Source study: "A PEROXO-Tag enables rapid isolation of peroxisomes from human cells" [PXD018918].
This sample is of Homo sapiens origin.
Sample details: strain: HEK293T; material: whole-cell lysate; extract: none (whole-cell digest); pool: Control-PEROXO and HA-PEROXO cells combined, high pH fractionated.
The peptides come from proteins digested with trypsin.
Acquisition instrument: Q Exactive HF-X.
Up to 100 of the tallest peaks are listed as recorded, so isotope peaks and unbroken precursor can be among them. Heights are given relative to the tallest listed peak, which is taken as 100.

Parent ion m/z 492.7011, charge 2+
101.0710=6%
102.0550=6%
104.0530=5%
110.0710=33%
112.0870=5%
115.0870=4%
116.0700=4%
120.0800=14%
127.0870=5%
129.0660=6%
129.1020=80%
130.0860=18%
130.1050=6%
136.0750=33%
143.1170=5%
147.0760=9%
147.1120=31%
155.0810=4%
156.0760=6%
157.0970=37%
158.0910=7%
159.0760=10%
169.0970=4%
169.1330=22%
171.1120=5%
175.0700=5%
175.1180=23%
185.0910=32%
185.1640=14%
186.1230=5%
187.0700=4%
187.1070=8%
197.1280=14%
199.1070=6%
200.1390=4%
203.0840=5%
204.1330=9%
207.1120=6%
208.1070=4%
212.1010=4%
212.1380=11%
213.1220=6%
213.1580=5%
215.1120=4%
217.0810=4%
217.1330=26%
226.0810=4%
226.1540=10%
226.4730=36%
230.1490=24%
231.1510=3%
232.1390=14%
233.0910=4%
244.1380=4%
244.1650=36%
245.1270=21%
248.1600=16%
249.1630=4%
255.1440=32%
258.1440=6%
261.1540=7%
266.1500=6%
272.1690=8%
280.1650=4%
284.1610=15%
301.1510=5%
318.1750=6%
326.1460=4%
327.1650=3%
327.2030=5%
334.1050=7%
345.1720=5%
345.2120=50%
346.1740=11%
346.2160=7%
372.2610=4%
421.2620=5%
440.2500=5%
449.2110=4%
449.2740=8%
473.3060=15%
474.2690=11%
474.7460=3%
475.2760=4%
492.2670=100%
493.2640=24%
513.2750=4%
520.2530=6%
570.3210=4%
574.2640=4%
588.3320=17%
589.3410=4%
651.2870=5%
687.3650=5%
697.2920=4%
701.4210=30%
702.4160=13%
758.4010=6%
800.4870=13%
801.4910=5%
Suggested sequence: DAM[Oxidation]MAMNGK
Certainty: very likely
Molecular formula: C37H65N11O14S3; Calculated monoisotopic mass: 983.3875 Da; Mass error: +0.2 ppm; Cleavages seen: 7 of 8; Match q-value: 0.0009; Neutral mass: 983.388 Da
Fragment ions:
104.0530: M immonium
129.1020: y1-H2O
130.0860: y1-NH3
130.1050: y1-H2O 13C
147.1120: y1
159.0760: a2
186.1230: y2-H2O
187.0700: b2
187.1070: y2-NH3
204.1330: y2
301.1510: y3-NH3
318.1750: y3
326.1460: y6^2+
334.1050: b3
449.2110: y4
520.2530: y5
651.2870: y6